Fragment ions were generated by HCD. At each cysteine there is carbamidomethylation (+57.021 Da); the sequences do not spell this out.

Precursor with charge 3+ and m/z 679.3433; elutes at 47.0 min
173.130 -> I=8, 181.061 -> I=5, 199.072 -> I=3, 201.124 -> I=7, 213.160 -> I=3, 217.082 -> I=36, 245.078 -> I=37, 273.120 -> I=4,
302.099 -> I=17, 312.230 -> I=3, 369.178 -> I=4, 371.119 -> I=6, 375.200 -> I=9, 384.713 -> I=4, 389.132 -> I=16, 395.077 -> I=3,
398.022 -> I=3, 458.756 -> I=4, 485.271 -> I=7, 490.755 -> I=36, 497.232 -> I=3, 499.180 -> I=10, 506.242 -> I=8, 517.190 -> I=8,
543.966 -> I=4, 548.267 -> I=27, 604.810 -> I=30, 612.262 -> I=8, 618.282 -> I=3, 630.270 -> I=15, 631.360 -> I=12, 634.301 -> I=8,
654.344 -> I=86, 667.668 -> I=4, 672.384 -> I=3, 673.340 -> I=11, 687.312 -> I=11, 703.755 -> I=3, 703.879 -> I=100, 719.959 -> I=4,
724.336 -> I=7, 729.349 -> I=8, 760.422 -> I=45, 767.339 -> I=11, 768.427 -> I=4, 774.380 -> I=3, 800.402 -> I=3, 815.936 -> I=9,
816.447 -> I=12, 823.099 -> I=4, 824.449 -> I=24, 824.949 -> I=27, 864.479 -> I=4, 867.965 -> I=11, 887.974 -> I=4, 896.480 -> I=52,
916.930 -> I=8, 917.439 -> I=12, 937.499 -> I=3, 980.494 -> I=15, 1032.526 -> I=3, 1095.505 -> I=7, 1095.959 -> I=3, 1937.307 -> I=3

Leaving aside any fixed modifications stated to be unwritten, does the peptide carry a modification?
Yes (oxidation on M16).

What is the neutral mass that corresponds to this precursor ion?
2035.008 Da, from (m/z − 1.00728) × 3.

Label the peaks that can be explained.
* 631.360 = y5
* 768.427 = y6 +H
* 384.713 = y6²⁺
* 980.494 = y8 +PD
* 490.755 = y8²⁺
* 548.267 = y9²⁺ +D
* 604.810 = y10²⁺ +L
* 654.344 = y11²⁺ +V
* 703.879 = y12²⁺ +V
* 760.422 = y13²⁺ +L
* 824.449 = y14²⁺ +Q
* 867.965 = y15²⁺ +S
* 896.480 = y16²⁺ +G
* 245.078 = b2 +DE
* 302.099 = b3 +G
* 389.132 = b4 +S
* 517.190 = b5 +Q
* 630.270 = b6 +L
* 729.349 = b7 +V
* 458.756 = y8-CH4SO²⁺
* 815.936 = y14-NH3²⁺
* 864.479 = y16-CH4SO²⁺
* 371.119 = b4-H2O
* 499.180 = b5-H2O
* 612.262 = b6-H2O
* 217.082 = a2
* 673.340 = precursor-H2O³⁺
* 213.160 = internal LV
* 273.120 = internal GSQ
* 312.230 = internal LVV
* 824.949 = y14²⁺ M+1

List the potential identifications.
DEGSQLVVLDPDHPLM[+15.9949]VR [99%]

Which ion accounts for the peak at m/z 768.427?
m/z 768.427 represents y6, namely the last 6 residues (HPLMVR), charge 1+.

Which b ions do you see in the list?
b2, b3, b4, b5, b6 and b7.

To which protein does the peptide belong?
Coiled-coil domain-containing protein 40 (CCDC40, Q4G0X9), residues 273 to 290.

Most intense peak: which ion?
The signal at m/z 703.879 corresponds to y12²⁺, namely the last 12 residues (VVLDPDHPLMVR), charge 2+.